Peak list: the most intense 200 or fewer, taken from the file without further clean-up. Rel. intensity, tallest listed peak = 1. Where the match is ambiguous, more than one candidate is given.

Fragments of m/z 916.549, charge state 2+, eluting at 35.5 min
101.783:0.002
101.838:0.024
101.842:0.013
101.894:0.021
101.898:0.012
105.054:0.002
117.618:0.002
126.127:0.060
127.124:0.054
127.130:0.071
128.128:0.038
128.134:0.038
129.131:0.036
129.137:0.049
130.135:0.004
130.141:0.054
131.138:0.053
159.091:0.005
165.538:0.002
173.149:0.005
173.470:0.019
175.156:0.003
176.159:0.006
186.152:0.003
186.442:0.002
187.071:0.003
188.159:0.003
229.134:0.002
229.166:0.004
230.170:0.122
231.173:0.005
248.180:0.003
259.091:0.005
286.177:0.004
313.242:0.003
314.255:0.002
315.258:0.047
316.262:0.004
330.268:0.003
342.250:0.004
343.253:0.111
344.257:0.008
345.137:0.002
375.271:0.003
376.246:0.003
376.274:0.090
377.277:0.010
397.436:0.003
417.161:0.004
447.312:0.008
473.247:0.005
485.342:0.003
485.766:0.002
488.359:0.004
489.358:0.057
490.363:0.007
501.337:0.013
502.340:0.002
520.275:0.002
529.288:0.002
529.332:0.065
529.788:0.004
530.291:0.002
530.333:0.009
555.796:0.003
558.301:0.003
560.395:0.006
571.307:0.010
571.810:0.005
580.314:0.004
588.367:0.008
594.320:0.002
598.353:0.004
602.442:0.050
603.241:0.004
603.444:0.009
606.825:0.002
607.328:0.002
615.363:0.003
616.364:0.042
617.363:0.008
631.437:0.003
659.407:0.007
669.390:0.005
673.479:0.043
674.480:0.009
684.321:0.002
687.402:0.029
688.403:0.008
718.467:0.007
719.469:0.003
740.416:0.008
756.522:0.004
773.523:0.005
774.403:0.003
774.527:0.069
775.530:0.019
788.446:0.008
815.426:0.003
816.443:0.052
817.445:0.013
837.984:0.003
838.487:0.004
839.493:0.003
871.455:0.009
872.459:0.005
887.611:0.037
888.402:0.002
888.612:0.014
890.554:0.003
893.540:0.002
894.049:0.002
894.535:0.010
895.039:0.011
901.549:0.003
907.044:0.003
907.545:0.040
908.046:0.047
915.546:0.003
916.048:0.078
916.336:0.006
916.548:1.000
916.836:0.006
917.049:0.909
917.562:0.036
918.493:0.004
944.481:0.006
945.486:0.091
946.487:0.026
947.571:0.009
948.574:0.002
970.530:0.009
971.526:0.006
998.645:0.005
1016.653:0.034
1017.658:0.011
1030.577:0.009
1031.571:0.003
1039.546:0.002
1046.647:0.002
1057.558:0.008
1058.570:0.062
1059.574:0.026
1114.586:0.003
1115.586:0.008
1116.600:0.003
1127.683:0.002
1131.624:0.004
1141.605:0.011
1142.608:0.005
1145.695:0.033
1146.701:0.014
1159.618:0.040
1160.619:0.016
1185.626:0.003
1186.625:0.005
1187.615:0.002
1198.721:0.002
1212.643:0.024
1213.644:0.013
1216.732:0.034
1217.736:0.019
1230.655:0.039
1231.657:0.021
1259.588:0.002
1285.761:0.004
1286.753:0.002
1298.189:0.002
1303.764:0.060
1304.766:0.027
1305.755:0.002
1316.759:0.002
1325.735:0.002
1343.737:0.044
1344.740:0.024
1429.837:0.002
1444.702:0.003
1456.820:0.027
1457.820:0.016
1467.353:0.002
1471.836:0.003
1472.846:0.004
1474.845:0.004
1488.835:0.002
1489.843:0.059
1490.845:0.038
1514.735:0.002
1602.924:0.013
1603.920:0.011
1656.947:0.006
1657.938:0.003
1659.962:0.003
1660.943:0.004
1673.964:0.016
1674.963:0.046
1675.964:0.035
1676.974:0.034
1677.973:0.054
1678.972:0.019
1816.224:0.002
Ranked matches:
1. [TMT6plex]-LWSAEEITALLK[TMT6plex] (prob. 0.99)
Modified residues: a TMT 6/10/11-plex tag on the N-terminus and a TMT 6/10/11-plex tag on K12
Elemental formula: C80[13C]8H144N16[15N]2O23
Theoretical neutral mass: 1831.0861 Da
Explained intensity: 84%
Backbone bonds with an ion: 11 of 11
From protein: Proteasome subunit alpha type (CTHT_0064110, G0SEK9)
Residues: 227-238
Organism: Chaetomium thermophilum
Observed mass: 1831.083 Da
Order not fixed by the main ion series: none
Ion assignments:
| m/z | ion |
|---|---|
| 126.127 | tag reporter |
| 127.124 | tag reporter |
| 127.130 | tag reporter |
| 128.128 | tag reporter |
| 128.134 | tag reporter |
| 129.131 | tag reporter |
| 129.137 | tag reporter |
| 130.135 | tag reporter |
| 130.141 | tag reporter |
| 131.138 | tag reporter |
| 159.091 | imm W |
| 230.170 | cleaved tag |
| 231.173 | cleaved tag M+1 |
| 259.091 | internal-EE |
| 286.177 | internal-ITA |
| 315.258 | a_1 |
| 316.262 | a_1 M+1 |
| 343.253 | b_1 |
| 344.257 | b_1 M+1 |
| 376.274 | y_1 |
| 377.277 | y_1 M+1 |
| 417.161 | internal-SAEE |
| 489.358 | y_2 |
| 490.363 | y_2 M+1 |
| 501.337 | a_2 |
| 502.340 | a_2 M+1 |
| 529.332 | b_2 |
| 530.333 | b_2 M+1 |
| 588.367 | a_3 |
| 598.353 | b_3-H2O |
| 602.442 | y_3 |
| 603.444 | y_3 M+1 |
| 616.364 | b_3 |
| 617.363 | b_3 M+1 |
| 659.407 | a_4 |
| 669.390 | b_4-H2O |
| 673.479 | y_4 |
| 674.480 | y_4 M+1 |
| 687.402 | b_4 |
| 688.403 | b_4 M+1 |
| 756.522 | y_5-H2O |
| 774.527 | y_5 |
| 775.530 | y_5 M+1 |
| 788.446 | a_5 |
| 816.443 | b_5 |
| 817.445 | b_5 M+1 |
| 887.611 | y_6 |
| 888.612 | y_6 M+1 |
| 907.545 | precursor-H2O(2+) |
| 908.046 | precursor-H2O(2+) M+1 |
| 916.548 | precursor(2+) |
| 917.049 | precursor(2+) M+1 |
| 945.486 | b_6 |
| 946.487 | b_6 M+1 |
| 998.645 | y_7-H2O |
| 1016.653 | y_7 |
| 1017.658 | y_7 M+1 |
| 1030.577 | a_7 |
| 1031.571 | a_7 M+1 |
| 1058.570 | b_7 |
| 1059.574 | b_7 M+1 |
| 1127.683 | y_8-H2O |
| 1131.624 | a_8 |
| 1141.605 | b_8-H2O |
| 1142.608 | b_8-H2O M+1 |
| 1145.695 | y_8 |
| 1146.701 | y_8 M+1 |
| 1159.618 | b_8 |
| 1160.619 | b_8 M+1 |
| 1198.721 | y_9-H2O |
| 1212.643 | b_9-H2O |
| 1213.644 | b_9-H2O M+1 |
| 1216.732 | y_9 |
| 1217.736 | y_9 M+1 |
| 1230.655 | b_9 |
| 1231.657 | b_9 M+1 |
| 1285.761 | y_10-H2O |
| 1303.764 | y_10 |
| 1304.766 | y_10 M+1 |
| 1325.735 | b_10-H2O |
| 1343.737 | b_10 |
| 1344.740 | b_10 M+1 |
| 1456.820 | b_11 |
| 1457.820 | b_11 M+1 |
| 1471.836 | y_11-H2O |
| 1472.846 | y_11-H2O M+1 |
| 1489.843 | y_11 |
| 1490.845 | y_11 M+1 |

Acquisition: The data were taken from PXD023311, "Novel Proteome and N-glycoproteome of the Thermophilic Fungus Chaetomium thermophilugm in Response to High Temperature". Derived from Thermochaetoides thermophila. Conditions of this sample: strain: CGMCC 3.17990; material: mycelium; medium: CCM medium; time: 3 days growth; temperature: 30, 50 and 55 °C mixed in one TMT set; fraction: 16. The digestion used trypsin. Acquisition details: instrument Q Exactive Plus, fragmentation HCD.